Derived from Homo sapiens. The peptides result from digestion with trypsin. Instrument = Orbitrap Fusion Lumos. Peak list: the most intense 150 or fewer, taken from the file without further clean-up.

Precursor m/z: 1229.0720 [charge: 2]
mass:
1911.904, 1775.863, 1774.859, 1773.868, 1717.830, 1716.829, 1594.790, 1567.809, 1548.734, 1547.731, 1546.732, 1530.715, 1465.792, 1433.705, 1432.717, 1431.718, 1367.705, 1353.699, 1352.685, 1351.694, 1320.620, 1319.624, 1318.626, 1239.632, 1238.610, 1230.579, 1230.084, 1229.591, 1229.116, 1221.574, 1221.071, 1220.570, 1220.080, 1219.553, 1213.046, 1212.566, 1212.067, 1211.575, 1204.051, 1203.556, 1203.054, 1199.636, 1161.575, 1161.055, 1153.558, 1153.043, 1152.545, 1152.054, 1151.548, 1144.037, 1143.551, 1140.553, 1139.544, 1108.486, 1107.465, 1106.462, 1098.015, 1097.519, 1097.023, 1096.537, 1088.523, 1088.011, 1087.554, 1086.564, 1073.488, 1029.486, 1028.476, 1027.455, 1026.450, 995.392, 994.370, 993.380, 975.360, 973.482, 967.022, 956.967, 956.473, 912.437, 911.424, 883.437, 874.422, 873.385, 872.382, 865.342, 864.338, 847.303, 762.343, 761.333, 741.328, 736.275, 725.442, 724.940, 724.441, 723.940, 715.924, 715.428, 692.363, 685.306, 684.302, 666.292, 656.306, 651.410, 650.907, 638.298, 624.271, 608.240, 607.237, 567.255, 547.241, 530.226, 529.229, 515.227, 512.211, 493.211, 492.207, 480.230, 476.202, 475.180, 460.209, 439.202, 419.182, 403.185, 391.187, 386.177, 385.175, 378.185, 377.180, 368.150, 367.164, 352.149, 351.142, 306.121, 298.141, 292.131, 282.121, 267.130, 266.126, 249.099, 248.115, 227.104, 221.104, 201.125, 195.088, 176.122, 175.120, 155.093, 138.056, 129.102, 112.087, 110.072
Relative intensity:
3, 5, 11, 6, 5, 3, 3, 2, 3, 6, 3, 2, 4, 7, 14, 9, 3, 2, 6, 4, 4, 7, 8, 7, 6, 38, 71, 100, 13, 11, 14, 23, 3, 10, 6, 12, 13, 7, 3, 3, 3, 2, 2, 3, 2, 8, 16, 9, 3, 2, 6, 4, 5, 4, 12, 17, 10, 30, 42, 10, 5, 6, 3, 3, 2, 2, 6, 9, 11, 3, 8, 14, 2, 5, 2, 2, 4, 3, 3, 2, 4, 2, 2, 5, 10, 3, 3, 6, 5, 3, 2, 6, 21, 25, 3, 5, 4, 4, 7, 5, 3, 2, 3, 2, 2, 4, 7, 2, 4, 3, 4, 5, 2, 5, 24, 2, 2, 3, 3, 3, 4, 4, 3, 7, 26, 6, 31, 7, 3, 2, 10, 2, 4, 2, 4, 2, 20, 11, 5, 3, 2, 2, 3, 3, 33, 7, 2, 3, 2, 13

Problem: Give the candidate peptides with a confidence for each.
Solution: HQHGSHGGLDIVIIEQEDDSDR (99%)

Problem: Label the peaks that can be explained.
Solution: immonium H at 110.07 | immonium R-NH3 at 112.09 | y1 at 175.12 | y1 isotope at 176.12 | int HG at 195.09 | b2-H2O at 248.12 | b2-NH3 at 249.10 | b2 at 266.13 | b2 isotope at 267.13 | int HGS at 282.12 | y3 at 377.18 | y3 isotope at 378.19 | b3-H2O at 385.18 | b3-H2O isotope at 386.18 | b3 at 403.19 | int HGSH at 419.18 | b4 at 460.21 | y4-NH3 at 475.18 | y4 at 492.21 | y4 isotope at 493.21 | b5-H2O at 529.23 | b5 at 547.24 | y5 at 607.24 | y5 isotope at 608.24 | a6 at 656.31 | b6-H2O at 666.29 | b6 at 684.30 | b6 isotope at 685.31 | y6 at 736.28 | b7 at 741.33 | y7-NH3 at 847.30 | y7 at 864.34 | y7 isotope at 865.34 | a9 at 883.44 | b9 at 911.42 | y8-H2O at 975.36 | y8 at 993.38 | b10 at 1026.45 | b10 isotope at 1027.46 | y20-NH3++ at 1088.01 | y20++ at 1096.54 | y9 at 1106.46 | y9 isotope at 1107.47 | b11 at 1139.54 | b11 isotope at 1140.55 | y21-H2O++ at 1151.55 | y21-NH3++ at 1152.05 | y10 at 1219.55 | p-H2O++ at 1220.08 | p-NH3++ at 1220.57 | p-NH3++ isotope at 1221.07 | p-NH3++ 2nd isotope at 1221.57 | b12 at 1238.61 | y11 at 1318.63 | y11 isotope at 1319.62 | y11 2nd isotope at 1320.62 | b13 at 1351.69 | y12 at 1431.72 | y12 isotope at 1432.72 | y13 at 1546.73 | y13 isotope at 1547.73 | y13 2nd isotope at 1548.73 | y15 at 1716.83 | y15 isotope at 1717.83 | y16 at 1773.87 | y16 isotope at 1774.86 | y16 2nd isotope at 1775.86

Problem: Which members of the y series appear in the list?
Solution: y1, y3, y4, y5, y6, y7, y8, y9, y10, y11, y12, y13, y15, y16 and y20.

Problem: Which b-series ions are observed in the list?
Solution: b2, b3, b4, b5, b6, b7, b9, b10, b11, b12 and b13.

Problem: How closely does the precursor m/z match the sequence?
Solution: Calculation gives m/z 1229.0731, hence an error of -0.9 ppm.